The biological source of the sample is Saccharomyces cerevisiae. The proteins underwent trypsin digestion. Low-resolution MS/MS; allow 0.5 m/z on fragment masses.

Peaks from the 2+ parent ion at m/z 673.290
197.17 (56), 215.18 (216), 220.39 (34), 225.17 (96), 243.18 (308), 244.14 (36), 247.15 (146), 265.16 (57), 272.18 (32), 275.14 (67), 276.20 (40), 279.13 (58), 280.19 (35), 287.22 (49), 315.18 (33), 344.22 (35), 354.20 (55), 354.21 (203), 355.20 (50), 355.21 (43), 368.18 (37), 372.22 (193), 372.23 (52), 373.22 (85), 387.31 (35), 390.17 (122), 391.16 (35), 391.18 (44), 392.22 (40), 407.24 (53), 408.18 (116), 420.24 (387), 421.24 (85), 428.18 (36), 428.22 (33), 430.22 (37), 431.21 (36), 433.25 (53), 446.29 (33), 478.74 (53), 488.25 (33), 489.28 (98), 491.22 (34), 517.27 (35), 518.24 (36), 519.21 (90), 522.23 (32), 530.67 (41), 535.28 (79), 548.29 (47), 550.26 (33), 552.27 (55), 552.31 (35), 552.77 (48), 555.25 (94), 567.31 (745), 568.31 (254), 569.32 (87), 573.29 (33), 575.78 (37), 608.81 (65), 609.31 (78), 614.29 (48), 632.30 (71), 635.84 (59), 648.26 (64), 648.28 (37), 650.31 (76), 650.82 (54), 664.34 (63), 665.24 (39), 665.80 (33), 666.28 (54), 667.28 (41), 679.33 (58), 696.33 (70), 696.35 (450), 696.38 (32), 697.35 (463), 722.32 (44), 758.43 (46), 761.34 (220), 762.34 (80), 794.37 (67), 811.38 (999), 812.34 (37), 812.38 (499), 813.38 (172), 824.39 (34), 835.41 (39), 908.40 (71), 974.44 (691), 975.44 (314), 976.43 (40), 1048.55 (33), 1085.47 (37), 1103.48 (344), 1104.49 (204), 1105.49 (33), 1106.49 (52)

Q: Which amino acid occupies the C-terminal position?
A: Arginine [R].

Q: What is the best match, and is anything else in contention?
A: ELEYDEFMNR
Estimated confidence: 0.99
Other candidates: n/a

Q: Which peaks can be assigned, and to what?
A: 215.18 is a2 | 225.17 is b2-H2O | 243.18 is b2 | 272.18 is y2-NH3 | 344.22 is a3 | 354.21 is b3-H2O | 372.22 is b3 | 420.24 is y3 | 421.24 is y3 iso1 | 517.27 is b4-H2O | 535.28 is b4 | 550.26 is y4-NH3 | 567.31 is y4 | 568.31 is y4 iso1 | 632.30 is b5-H2O | 650.31 is b5 | 679.33 is y5-NH3 | 696.35 is y5 | 761.34 is b6-H2O | 762.34 is b6-H2O iso1 | 794.37 is y6-NH3 | 811.38 is y6 | 812.34 is y6 iso1 | 908.40 is b7-H2O | 974.44 is y7 | 975.44 is y7 iso1 | 1085.47 is y8-H2O | 1103.48 is y8 | 1104.49 is y8 iso1

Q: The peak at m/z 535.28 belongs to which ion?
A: The ion at m/z 535.28 is b4, corresponding to the first 4 residues (ELEY), charge 1+.

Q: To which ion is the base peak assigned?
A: The ion y6 accounts for m/z 811.38: the last 6 residues (DEFMNR), charge 1+.